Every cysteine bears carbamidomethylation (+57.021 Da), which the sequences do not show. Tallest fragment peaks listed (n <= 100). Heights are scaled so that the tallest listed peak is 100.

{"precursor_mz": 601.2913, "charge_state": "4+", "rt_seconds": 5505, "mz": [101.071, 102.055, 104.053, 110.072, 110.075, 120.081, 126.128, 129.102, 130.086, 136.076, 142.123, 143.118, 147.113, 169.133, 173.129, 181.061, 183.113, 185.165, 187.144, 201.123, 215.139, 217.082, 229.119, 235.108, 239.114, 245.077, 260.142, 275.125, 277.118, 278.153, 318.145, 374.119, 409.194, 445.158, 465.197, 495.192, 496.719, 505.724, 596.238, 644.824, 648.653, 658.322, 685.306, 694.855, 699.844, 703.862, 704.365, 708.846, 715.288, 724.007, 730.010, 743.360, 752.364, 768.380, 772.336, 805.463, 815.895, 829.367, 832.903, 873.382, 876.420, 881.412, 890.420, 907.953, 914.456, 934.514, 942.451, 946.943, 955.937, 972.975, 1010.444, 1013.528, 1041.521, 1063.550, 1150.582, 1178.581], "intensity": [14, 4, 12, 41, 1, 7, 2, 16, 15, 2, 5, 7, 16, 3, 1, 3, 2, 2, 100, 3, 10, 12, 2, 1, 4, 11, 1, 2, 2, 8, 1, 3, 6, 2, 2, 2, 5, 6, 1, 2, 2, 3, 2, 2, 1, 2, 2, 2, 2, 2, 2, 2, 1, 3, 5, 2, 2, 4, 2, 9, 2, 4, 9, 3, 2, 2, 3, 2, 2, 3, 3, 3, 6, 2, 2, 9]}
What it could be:
  TLDEEALDRIVHHTSFEMMK (0.99)
Mods: none | Elemental formula: C103H164N28O34S2 | Calculated monoisotopic mass: 2401.1406 Da | Explained intensity: 71% | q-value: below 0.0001 | Measured neutral mass: 2401.136 Da
Annotation:
ion	m/z
y_1	147.113
y_2	278.153
y_3	409.194
y_5	685.306
y_6	772.336
y_7	873.382
y_8	1010.444
y_8++	505.724
y_13++	815.895
y_15++	907.953
y_16+++	648.653
y_18+++	730.010
b_2	215.139
y_1-H2O	129.102
y_1-NH3	130.086
y_2-H2O	260.142
y_8-H2O++	496.719
a_2	187.144
internal-LD-CO	201.123
internal-DE-CO	217.082
internal-LD	229.119
internal-SF	235.108
internal-HT	239.114
internal-DE	245.077
internal-HH	275.125
internal-FE	277.118
internal-DEE	374.119
internal-DEEA	445.158
internal-TSFE	465.197
internal-SFEM	495.192
imm(E)	102.055
imm(M)	104.053
imm(H)	110.072
imm(F)	120.081

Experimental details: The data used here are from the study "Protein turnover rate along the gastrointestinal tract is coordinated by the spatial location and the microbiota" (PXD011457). The analysed material came from Mus musculus. Experimental condition: fraction: SAX fraction pH 3. Proteins were subjected to digestion with trypsin. Fragmentation type: HCD.